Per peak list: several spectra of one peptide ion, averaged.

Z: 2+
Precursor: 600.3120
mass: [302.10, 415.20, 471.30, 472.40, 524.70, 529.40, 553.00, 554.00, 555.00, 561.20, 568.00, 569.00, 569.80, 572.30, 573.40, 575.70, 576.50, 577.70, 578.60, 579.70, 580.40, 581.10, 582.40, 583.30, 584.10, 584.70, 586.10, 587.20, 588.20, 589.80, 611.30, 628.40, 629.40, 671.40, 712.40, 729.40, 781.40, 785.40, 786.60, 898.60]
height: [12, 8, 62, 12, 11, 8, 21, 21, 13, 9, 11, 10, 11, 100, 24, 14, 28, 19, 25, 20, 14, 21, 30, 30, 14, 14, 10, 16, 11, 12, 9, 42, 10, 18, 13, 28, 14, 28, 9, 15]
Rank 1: DWLNVTPAQR 99%
Modified residues: none
Explained intensity: 50%
Bonds covered: 5 of 9
From protein: Probable L,D-transpeptidase YcbB (ycbB, P22525)
Marked peaks: y4 471.30, y5 572.30, y6 671.40, y7 785.40, y8 898.60, b2 302.10, b3 415.20, b4 529.40, b5 628.40, b6 729.40, b5-NH3 611.30, b6-NH3 712.40, y4 13C 472.40, y5 13C 573.40, b5 13C 629.40, y7 13C 786.60

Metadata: Species of origin: Escherichia coli. Fragmentation = CID. The fragment scans are low resolution (about ±0.5 m/z).